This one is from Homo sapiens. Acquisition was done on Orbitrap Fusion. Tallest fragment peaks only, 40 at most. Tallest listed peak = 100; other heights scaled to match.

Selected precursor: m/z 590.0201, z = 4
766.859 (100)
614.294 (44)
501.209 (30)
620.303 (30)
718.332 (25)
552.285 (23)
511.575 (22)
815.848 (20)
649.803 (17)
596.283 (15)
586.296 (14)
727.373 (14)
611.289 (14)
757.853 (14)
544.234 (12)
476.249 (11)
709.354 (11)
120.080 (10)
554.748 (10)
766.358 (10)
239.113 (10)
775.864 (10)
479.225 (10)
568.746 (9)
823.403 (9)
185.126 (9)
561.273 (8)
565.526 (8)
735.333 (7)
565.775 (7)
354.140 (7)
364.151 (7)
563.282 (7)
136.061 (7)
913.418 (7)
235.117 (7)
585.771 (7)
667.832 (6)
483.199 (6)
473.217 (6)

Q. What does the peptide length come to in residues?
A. 20 residues in total.

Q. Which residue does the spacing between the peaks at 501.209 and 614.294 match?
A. Here the gap is 113.085, a match for leucine or isoleucine (L/I) with its residue mass of 113.084.

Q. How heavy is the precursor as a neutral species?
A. The neutral mass is 2356.051 Da, from (m/z − 1.00728) × 4.

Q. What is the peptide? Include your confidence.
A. HTDFLLPHER[+10.0083]AS[+79.9663]QDGSGFSR[+10.0083]
How sure: 0.99
Alternative assignments: none in contention

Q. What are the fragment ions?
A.
- 120.080: F immonium
- 185.126: y1
- 235.117: int(PH)
- 239.113: b2
- 354.140: b3
- 364.151: int(TDF)
- 473.217: a4
- 476.249: y4
- 483.199: b4-H2O
- 501.209: b4
- 544.234: y14+++
- 563.282: y5
- 565.526: p-H3PO4++++
- 565.775: p-H3PO4++++ iso1
- 586.296: a5
- 596.283: b5-H2O
- 614.294: b5
- 620.303: y6
- 649.803: y12-H3PO4++
- 718.332: y13-H3PO4++
- 727.373: b6
- 735.333: y7
- 766.859: y14-H3PO4++
- 815.848: y14++
- 823.403: y15-H3PO4++

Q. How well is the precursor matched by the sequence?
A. Calculated m/z: 590.0198; error: +0.5 ppm.

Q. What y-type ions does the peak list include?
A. y1, y4, y5, y6, y7 and y14.

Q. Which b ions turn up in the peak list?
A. b2, b3, b4, b5 and b6.